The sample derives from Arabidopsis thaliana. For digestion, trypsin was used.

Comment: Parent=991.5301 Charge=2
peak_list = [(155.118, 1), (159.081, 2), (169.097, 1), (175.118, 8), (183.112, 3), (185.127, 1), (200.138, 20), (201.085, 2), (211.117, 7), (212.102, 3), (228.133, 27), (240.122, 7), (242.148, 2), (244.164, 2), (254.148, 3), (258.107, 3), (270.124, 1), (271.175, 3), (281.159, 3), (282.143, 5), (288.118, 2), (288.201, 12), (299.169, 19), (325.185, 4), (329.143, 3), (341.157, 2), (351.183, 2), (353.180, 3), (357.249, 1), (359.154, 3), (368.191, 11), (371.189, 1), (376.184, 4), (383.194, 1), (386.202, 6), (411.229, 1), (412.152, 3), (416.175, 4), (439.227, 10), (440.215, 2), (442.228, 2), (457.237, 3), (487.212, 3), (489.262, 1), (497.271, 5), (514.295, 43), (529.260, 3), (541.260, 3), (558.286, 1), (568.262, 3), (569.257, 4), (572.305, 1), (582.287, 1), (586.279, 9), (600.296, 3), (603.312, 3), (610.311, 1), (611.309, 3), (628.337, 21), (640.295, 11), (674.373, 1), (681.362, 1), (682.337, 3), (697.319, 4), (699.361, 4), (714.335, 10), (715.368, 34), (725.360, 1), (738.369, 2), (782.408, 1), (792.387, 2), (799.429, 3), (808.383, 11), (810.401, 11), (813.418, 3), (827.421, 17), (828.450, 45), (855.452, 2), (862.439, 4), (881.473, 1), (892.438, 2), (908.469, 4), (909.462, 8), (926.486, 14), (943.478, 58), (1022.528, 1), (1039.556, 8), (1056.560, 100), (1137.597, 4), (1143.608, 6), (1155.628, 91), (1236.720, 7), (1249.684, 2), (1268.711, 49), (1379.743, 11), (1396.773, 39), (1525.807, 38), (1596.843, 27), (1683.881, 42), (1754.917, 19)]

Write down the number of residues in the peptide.
18 residues long.

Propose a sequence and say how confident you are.
  NLASAEQLVLDLSNPELR, almost certain

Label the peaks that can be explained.
175.118 y1; 288.201 y2; 514.295 y4; 628.337 y5; 715.368 y6; 828.450 y7; 943.478 y8; 1056.560 y9; 1155.628 y10; 1268.711 y11; 1396.773 y12; 1525.807 y13; 1596.843 y14; 1683.881 y15; 1754.917 y16; 228.133 b2; 299.169 b3; 386.202 b4; 457.237 b5; 586.279 b6; 714.335 b7; 827.421 b8; 926.486 b9; 497.271 y4-NH3; 611.309 y5-NH3; 1379.743 y12-NH3; 281.159 b3-H2O; 282.143 b3-NH3; 368.191 b4-H2O; 439.227 b5-H2O; 440.215 b5-NH3; 569.257 b6-NH3; 908.469 b9-H2O; 909.462 b9-NH3; 200.138 a2; 271.175 a3; 558.286 a6; 799.429 a8; 185.127 internal-LA; 201.085 internal-AE; 212.102 internal-NP; 242.148 internal-QL; 258.107 internal-EQ; 288.118 internal-SAE; 329.143 internal-AEQ; 353.180 internal-EQL-H2O; 359.154 internal-ASAE; 371.189 internal-EQL; 416.175 internal-SAEQ; 442.228 internal-AEQL